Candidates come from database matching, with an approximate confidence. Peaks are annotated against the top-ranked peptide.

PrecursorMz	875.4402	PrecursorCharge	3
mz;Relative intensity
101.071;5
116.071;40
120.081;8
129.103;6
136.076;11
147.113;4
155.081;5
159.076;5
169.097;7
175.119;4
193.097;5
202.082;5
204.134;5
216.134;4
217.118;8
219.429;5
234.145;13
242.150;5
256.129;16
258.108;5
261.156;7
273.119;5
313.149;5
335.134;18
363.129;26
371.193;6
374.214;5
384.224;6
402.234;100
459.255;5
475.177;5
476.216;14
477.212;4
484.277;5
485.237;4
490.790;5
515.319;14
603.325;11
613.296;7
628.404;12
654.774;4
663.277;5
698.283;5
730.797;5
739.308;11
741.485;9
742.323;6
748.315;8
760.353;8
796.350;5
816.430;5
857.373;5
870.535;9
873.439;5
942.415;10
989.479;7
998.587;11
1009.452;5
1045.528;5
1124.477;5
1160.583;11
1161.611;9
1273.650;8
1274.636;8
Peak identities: 147.113 y1 | 234.145 y2 | 402.234 y4 | 515.319 y5 | 628.404 y6 | 741.485 y7 | 870.535 y8 | 998.587 y9 | 1009.452 b9 | 1124.477 b10 | 663.277 b12++ | 942.415 b17++ | 129.103 y1-H2O | 216.134 y2-H2O | 217.118 y2-NH3 | 384.224 y4-H2O | 490.790 y9-H2O++ | 654.774 b12-NH3++ | 698.283 b13-NH3++ | 748.315 b14-H2O++ | 155.081 int(GP) | 159.076 int(AS) | 169.097 int(PA) | 202.082 int(SN) | 242.150 int(IQ) | 256.129 int(PAS) | 258.108 int(QE) | 371.193 int(IQE) | 484.277 int(IQEI) | 101.071 imm. Q | 120.081 imm. F
Putative peptide: NGPGFH(+57.02)NDIDSNSTIQEILIPASK
Reliability: 0.45
Alternative assignments: NGPGFHND(+57.02)IDSNSTIQEILIPASK (prob. 0.15); (+57.02)-NGPGFHNDIDSNSTIQEILIPASK (prob. 0.10)
Localization is not certain.
Neutral mass: 2623.299 Da

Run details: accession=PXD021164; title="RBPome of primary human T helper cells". The origin of the sample is Homo sapiens. UV crosslinking, oligo-dT capture, RNase A elution, acetone precipitation, urea denaturation, reduction/alkylation, Lys-C/trypsin digestion, C18 StageTip; EASY-nLC 1000, 50 cm C18 column, 100-min gradient, Q Exactive HF-X, DDA top 12 HCD, positive mode. Recorded for this sample: material: CD4+ T helper cells (TH0 culture); treatment: UV crosslinking; extract: oligo-dT RNA interactome capture eluate, RNase treated. For digestion, trypsin was used. Fragmentation = HCD.